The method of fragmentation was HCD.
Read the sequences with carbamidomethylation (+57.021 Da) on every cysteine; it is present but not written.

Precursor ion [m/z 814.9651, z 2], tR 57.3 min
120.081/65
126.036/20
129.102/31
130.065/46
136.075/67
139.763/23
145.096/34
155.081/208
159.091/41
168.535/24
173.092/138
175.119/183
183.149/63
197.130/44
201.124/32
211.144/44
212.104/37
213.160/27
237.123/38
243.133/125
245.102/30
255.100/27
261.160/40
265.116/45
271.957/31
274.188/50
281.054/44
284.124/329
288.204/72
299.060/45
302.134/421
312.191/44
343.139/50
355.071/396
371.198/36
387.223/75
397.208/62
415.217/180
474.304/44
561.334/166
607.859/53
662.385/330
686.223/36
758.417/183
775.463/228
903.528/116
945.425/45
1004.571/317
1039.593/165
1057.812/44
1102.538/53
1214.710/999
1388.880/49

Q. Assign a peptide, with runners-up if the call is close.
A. ATELPITQLTSSIVR
Estimated probability: 99%
Close rivals: none found

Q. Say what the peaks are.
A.
  175.119 y1 +R
  274.188 y2 +V
  474.304 y4 +SI
  561.334 y5 +S
  662.385 y6 +T
  775.463 y7 +L
  903.528 y8 +Q
  1004.571 y9 +T
  1214.710 y11 +PI
  607.859 y11++
  173.092 b2 +AT
  302.134 b3 +E
  415.217 b4 +L
  155.081 b2-H2O
  284.124 b3-H2O
  397.208 b4-H2O
  145.096 a2
  387.223 a4
  183.149 int. LP-CO
  201.124 int. SI
  211.144 int. LP
  213.160 int. IV
  243.133 int. EL
  312.191 int. PIT

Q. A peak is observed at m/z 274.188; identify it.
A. Ion y2 is the peak at m/z 274.188: the last 2 residues (VR), charge 1+.

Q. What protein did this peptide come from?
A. FAD-dependent oxidoreductase domain-containing protein 2 (FOXRED2, Q8IWF2), residues 424 to 438.

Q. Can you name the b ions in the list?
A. b2, b3 and b4.